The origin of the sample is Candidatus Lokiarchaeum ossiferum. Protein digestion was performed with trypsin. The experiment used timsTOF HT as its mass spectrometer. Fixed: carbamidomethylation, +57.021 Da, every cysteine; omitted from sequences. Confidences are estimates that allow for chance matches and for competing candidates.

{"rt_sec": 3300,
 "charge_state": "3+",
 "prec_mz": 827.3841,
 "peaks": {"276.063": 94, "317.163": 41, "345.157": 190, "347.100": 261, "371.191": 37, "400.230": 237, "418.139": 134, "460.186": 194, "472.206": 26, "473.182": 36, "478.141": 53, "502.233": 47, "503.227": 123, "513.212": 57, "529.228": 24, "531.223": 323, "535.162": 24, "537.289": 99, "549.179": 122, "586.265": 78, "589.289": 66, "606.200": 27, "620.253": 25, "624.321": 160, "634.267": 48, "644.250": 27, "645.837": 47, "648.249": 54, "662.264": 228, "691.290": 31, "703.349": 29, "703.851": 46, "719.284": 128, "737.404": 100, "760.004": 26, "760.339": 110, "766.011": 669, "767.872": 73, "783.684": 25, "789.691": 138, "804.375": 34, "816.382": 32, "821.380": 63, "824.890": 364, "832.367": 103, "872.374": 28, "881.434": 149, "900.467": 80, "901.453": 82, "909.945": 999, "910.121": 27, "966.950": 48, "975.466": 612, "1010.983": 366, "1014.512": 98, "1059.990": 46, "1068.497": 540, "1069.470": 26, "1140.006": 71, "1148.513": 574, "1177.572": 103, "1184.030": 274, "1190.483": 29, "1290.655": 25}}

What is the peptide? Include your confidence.
- IACDAMGINEDIYNYLSHPQR - confident, 99%

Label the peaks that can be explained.
ion	m/z
int(CD)	276.063
a3	317.163
b3	345.157
int(ACD)	347.100
y3	400.230
int(ACDA)	418.139
b4	460.186
int(INED)	472.206
int(CDAM)	478.141
a5	503.227
b5-18	513.212
b5	531.223
y4	537.289
y9^2	589.289
y5	624.321
a6	634.267
b6-18	644.250
y10^2	645.837
b6	662.264
a7	691.290
y11^2	703.349
y11^2 M+1	703.851
b7	719.284
y6	737.404
y19^3	766.011
y12^2	767.872
y20^3	789.691
a8	804.375
y13-17^2	816.382
precursor-18^3	821.380
y13^2	824.890
b8	832.367
y14^2	881.434
y7	900.467
y15^2	909.945
y16-17^2	966.950
y16^2	975.466
y17^2	1010.983
y8	1014.512
y18-17^2	1059.990
y18^2	1068.497
y19-17^2	1140.006
y19^2	1148.513
y9	1177.572
y20^2	1184.030
b11	1190.483
y10	1290.655